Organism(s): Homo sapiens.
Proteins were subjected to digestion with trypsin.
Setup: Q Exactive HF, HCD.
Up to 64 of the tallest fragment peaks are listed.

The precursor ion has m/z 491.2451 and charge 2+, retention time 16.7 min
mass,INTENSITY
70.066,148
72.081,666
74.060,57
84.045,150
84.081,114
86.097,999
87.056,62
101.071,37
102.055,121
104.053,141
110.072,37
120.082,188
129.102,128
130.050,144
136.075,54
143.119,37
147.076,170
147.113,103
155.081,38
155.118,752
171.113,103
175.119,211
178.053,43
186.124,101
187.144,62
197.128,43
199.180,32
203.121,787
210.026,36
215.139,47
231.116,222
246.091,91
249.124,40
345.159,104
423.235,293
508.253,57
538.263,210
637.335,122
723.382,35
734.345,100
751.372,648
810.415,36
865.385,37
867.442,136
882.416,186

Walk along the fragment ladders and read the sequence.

For the precursor at m/z 491.2451 in charge state 2+, the neutral mass is 980.476 Da.

Beginning at water plus a proton (19.018), read the y ions from the C-terminus:
y1 175.119: +156.101 = R
y3 423.235: +248.116 = a mass that would fit F + T
y4 538.263: +115.028 = D
y5 637.335: +99.072 = V
y6 751.372: +114.037 = N
y7 882.416: +131.044 = M
Mass difference, last y ion to MH+: 99.07 = V

In the b series, reading runs from the N-terminus and begins at a proton (1.007):
b2 231.116: +230.109 = a mass that would fit E + T, or M + V
b3 345.159: +114.043 = N

These singly charged ions give only part of the sequence: VMNVD<248.116>R.

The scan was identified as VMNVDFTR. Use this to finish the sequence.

FT accounts for the 248.116 gap (calc. 248.116).
Whole peptide: calculated 980.475 Da, measured 980.476.

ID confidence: confident, 99%
Matched peaks: immonium V at 72.081, immonium T at 74.060, immonium N at 87.056, immonium M at 104.053, immonium F at 120.082, y1 at 175.119, a2 at 203.121, b2 at 231.116, internal MN at 246.091, internal FT at 249.124, b3 at 345.159, y3 at 423.235, y4 at 538.263, y5 at 637.335, y6-17 at 734.345, y6 at 751.372, y7-17 at 865.385, y7 at 882.416